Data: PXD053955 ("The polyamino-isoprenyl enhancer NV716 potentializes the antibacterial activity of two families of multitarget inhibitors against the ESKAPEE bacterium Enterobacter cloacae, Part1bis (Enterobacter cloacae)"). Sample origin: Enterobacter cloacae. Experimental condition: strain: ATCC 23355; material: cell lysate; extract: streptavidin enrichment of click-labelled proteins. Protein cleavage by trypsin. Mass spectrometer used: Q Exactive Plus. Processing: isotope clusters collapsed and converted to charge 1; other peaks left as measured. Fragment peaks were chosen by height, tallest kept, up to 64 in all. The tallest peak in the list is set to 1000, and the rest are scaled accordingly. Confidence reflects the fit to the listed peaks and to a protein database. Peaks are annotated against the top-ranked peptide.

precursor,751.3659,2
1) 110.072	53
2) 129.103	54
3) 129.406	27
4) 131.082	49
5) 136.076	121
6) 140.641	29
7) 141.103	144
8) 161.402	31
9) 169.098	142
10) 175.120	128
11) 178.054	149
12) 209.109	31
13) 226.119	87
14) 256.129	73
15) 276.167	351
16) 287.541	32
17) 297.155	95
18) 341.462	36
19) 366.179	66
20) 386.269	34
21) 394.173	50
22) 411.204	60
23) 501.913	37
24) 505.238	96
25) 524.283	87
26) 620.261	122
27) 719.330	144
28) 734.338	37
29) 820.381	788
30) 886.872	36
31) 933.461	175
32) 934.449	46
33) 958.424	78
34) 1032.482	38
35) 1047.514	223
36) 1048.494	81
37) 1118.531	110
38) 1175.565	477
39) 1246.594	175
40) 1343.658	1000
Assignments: [(175.120, "y1"), (276.167, "y2"), (505.238, "y4"), (620.261, "y5"), (719.330, "y6"), (820.381, "y7"), (933.461, "y8"), (1047.514, "y9"), (1118.531, "y10"), (1175.565, "y11"), (1246.594, "y12"), (1343.658, "y13"), (256.129, "b3"), (366.179, "b5-H2O"), (131.082, "a2"), (141.103, "internal AP-CO"), (169.098, "internal AP"), (226.119, "internal PAG"), (297.155, "internal APAG"), (524.283, "internal PAGANI")]
Best candidate: SAPAGANITVDNDTR
How sure: near certain, 99%
Modifications: none
Calculated monoisotopic mass: 1500.7168 Da
Precursor mass error: +0.3 ppm
Explained intensity: 81%
Cleavages seen: 12 of 14
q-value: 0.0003
Order taken from the database: S1-A2, N12-D13